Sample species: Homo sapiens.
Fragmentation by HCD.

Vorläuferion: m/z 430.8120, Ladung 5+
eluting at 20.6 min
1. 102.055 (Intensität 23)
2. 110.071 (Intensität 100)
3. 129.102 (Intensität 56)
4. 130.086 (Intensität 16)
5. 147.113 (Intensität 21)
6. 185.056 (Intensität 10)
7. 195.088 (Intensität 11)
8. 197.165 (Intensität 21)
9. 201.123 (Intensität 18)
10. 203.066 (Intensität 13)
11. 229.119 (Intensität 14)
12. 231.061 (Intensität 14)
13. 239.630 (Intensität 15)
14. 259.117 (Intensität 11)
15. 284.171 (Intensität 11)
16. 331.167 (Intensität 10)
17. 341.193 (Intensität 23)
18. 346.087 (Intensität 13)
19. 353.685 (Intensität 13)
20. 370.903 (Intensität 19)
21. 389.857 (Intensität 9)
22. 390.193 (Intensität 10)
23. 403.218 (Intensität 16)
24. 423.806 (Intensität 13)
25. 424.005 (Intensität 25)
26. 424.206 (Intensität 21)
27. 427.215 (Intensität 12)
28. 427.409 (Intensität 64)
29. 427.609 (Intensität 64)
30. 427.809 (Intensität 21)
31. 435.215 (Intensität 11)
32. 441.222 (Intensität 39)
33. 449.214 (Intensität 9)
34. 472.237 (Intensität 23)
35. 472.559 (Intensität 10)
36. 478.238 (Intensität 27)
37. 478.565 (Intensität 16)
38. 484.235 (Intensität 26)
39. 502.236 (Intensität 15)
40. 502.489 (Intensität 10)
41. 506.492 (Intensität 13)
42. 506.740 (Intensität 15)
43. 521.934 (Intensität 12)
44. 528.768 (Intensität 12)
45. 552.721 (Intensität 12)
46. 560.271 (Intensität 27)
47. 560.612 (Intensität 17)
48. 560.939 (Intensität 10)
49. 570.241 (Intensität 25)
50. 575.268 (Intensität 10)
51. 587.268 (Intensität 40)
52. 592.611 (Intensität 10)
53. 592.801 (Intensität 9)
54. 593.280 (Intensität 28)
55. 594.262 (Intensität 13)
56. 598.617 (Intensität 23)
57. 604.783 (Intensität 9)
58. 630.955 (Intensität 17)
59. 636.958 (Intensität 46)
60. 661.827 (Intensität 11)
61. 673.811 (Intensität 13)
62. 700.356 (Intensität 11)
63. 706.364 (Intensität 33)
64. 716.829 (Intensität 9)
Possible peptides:
  KLDDDLEHQGGHVLDHGHK - confident
Formula: C91H140N30O31; Calculated mass: 2149.0301 Da; Backbone bonds with an ion: 16 of 18; Protein: Kininogen-1 (KNG1, P01042); Position in protein: 478-496; Stretches of unproven order: K1-L2
Fragment ions: imm H 110.071, prec-NH3(5+) M+1 427.609, prec-NH3(5+) 427.409, y1-H2O 129.102, y17(3+) 636.958, b5 587.268, y12(3+) 441.222, y6 706.364, y5 593.280, y15(3+) 560.271, y13(3+) 484.235, b5-NH3 570.241, imm E 102.055, y16(3+) 598.617, b4 472.237, y3 341.193, y1 147.113, prec-NH3(5+) M+2 427.809, int(LD-CO) 201.123, y1-NH3 130.086, y7(2+) 403.218, y4(2+) 239.630, int(DD) 231.061, int(LD) 229.119, y6(2+) 353.685, int(DDD) 346.087, int(DD-CO) 203.066, y10(2+) 528.768, y14(3+) 521.934, prec-H2O(5+) 427.215, y2 284.171, int(GH) 195.088, b6 700.356, y5-H2O 575.268, b12(3+) 449.214, b11(2+) 604.783, y11(2+) 592.801